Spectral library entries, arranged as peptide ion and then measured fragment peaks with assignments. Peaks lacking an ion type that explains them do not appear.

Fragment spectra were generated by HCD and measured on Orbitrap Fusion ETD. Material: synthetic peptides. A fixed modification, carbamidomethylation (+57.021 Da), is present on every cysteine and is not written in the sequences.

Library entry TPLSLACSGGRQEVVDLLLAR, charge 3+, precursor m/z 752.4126
171.113 | 2044 "a2"; 175.119 | 1104 "y1"; 183.149 | 2303 "internal PL-CO"; 199.108 | 1596 "b2"; 201.123 | 574 "internal LS"; 211.144 | 1824 "internal PL"
229.118 | 495 "internal EV"; 294.181 | 508 "b3-H2O"; 312.192 | 1242 "b3"; 381.212 | 440 "b4-H2O"; 399.226 | 539 "b4"; 585.408 | 1257 "y5"
679.332 | 442 "b13 2+"; 713.409 | 962 "y13 2+"; 718.728 | 1135 "y20 3+"; 719.060 | 2575 "y20 3+ M+1"; 743.371 | 1008 "b7"; 746.399 | 1385 "precursor-H2O 3+"
756.926 | 1852 "y14 2+"; 799.509 | 380 "y7"; 836.946 | 3673 "y15 2+"; 837.436 | 2128 "y15 2+ M+1"; 872.461 | 6247 "y16 2+"; 929.004 | 3777 "y17 2+"
972.521 | 10000 "y18 2+"; 1029.059 | 4925 "y19 2+"; 1211.580 | 437 "b12-NH3"
Match probability: 0.99